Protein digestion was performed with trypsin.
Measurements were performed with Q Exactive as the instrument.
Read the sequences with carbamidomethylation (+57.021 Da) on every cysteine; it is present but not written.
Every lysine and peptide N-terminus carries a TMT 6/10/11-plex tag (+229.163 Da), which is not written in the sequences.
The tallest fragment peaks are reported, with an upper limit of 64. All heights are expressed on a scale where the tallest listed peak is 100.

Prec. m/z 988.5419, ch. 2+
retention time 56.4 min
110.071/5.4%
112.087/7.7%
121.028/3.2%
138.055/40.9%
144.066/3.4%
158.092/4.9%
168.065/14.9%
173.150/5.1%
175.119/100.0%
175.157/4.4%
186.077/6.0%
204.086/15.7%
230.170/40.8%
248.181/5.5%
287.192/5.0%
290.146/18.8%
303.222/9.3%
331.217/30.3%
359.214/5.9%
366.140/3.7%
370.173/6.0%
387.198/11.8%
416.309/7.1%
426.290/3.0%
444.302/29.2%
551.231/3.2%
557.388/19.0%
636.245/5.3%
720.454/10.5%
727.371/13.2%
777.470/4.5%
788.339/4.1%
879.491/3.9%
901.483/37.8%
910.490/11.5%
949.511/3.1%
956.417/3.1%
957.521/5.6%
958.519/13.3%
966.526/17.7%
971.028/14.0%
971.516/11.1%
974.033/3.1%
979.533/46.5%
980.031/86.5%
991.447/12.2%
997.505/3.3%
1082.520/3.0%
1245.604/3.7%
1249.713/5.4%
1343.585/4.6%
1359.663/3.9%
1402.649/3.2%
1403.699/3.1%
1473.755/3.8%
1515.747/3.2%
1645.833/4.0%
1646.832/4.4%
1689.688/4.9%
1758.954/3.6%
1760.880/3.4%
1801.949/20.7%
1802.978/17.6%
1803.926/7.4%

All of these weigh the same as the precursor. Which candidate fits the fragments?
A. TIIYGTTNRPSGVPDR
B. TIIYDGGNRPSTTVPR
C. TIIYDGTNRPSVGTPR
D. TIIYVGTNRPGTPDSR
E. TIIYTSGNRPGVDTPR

Candidate A: TIIYGTTNRPSGVPDR. How many b and y ions does each candidate match? 13 for A, 9 for B, 8 for C, 8 for D and 8 for E.

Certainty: 99%
Peak annotations: imm R-NH3 = 112.09; y1-NH3 = 158.09; y1 = 175.12; whole tag = 230.17; y2 = 290.15; a1 = 303.22; b1 = 331.22; y3-NH3 = 370.17; y3 = 387.20; a2 = 416.31; b2-H2O = 426.29; b2 = 444.30; b3 = 557.39; b4 = 720.45; y7 = 727.37; b5 = 777.47; b15++ = 901.48; prec-H2O++ = 979.53; prec-NH3++ = 980.03; y9 = 997.51; b9 = 1249.71; y14-NH3 = 1515.75; b15 = 1801.95